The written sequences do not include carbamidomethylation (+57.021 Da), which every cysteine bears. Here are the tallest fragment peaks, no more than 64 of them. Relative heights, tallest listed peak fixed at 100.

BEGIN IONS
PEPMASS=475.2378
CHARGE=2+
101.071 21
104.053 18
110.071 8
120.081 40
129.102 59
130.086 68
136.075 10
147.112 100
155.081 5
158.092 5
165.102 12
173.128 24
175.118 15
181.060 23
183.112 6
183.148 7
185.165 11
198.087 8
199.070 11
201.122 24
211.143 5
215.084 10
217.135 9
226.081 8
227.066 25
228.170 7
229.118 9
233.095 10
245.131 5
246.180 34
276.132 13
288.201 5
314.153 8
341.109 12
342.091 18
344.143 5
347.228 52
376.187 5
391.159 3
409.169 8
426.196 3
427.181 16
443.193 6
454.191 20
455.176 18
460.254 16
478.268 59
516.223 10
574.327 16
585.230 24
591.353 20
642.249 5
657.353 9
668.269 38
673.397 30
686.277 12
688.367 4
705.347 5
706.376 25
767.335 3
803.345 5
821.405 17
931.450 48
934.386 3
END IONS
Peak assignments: a1+ 101.07 | Imm-M 104.05 | y1-H2O+ 129.10 | y1-NH3+ 130.09 | y1+ 147.11 | internal TV-CO 173.13 | internal TV-H2O 183.11 | internal TV 201.12 | internal MT-H2O 215.08 | internal LM-CO 217.14 | b2-H2O+ 226.08 | b2-NH3+ 227.07 | y2-H2O+ 228.17 | internal DL 229.12 | internal MT 233.10 | internal LM 245.13 | y2+ 246.18 | b3-H2O+ 341.11 | b3-NH3+ 342.09 | internal DDL 344.14 | y3+ 347.23 | b4-H2O+ 454.19 | b4-NH3+ 455.18 | y4-H2O+ 460.25 | y4+ 478.27 | y5-NH3+ 574.33 | b5-H2O+ 585.23 | y5+ 591.35 | b6-H2O+ 686.28 | y6-H2O+ 688.37 | y6+ 706.38 | y7+ 821.41
Best match: QDDLMTVK (near certain, 99%)
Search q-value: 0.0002
Source protein: Calcium uptake protein 2, mitochondrial (MICU2, Q8IYU8)
Species: Homo sapiens
Neutral mass: 948.461 Da

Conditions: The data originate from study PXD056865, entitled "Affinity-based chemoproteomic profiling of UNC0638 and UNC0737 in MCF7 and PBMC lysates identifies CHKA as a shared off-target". The sample analysed here came from Homo sapiens. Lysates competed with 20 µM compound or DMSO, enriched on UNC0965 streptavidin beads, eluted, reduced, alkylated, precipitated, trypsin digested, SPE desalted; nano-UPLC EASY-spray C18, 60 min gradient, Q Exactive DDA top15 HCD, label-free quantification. Sample details: strain: peripheral blood mononuclear cells; material: whole cell lysate; extract: affinity pull-down on immobilised UNC0965 (biotinylated UNC0638). Enzyme: trypsin. The instrument used was Q Exactive. Fragment m/z values are singly charged equivalents where a charge could be assigned, and as recorded otherwise.